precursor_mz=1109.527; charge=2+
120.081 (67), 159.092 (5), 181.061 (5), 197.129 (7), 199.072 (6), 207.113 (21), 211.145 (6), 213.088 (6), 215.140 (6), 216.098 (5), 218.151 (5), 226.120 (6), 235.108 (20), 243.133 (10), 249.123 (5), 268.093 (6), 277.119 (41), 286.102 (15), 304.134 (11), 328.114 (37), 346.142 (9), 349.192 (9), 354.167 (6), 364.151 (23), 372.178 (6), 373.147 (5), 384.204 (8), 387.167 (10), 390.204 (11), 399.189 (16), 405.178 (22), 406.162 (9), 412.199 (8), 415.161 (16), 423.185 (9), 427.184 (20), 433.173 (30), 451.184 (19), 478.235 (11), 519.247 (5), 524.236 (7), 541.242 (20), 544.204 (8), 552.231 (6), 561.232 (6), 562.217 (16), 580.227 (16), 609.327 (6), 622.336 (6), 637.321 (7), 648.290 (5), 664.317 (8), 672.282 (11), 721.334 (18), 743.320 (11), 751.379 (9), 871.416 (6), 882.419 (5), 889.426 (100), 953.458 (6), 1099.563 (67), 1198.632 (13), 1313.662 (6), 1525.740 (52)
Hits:
1. Q(+0.98)SSFEIPDDVPLPAGWEMAK | confident, 99%
Elemental formula: C100H148N22O33S
Share of listed intensity explained: 80%
Species: Homo sapiens
Residues the ladder does not order: Q1-F4, P7-D8, P11-L12, P13-A14, A19-K20
Interpreted peaks: 120.081: imm F | 159.092: imm W | 197.129: int. VP | 199.072: b2-H2O | 207.113: int. SF-CO | 211.145: int. IP | 213.088: int. PD | 215.140: int. EI-CO | 218.151: y2 | 226.120: int. PAG | 235.108: int. SF | 243.133: int. EI | 249.123: int. FE-CO | 277.119: int. FE | 286.102: b3-H2O | 328.114: int. PDD | 346.142: int. SFE-H2O | 349.192: y3 | 364.151: int. SFE | 390.204: int. FEI | 412.199: int. PAGW | 423.185: a4 | 427.184: int. PDDV | 433.173: b4-H2O | 451.184: b4 | 478.235: y4 | 524.236: int. PDDVP | 541.242: int. PAGWE | 552.231: a5 | 562.217: b5-H2O | 580.227: b5 | 622.336: int. PLPAGW | 637.321: int. PDDVPL | 664.317: y5 | 672.282: int. PAGWEM | 721.334: y6 | 871.416: y8-H2O | 889.426: y8 | 1099.563: y10 | 1198.632: y11 | 1313.662: y12 | 1525.740: y14

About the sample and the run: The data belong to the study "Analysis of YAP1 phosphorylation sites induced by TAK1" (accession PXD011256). Origin (species): Homo sapiens. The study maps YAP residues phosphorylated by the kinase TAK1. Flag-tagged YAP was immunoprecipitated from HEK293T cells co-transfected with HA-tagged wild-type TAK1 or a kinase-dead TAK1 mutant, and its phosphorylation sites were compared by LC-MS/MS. Digested with trypsin. Measured on LTQ Orbitrap Elite (HCD).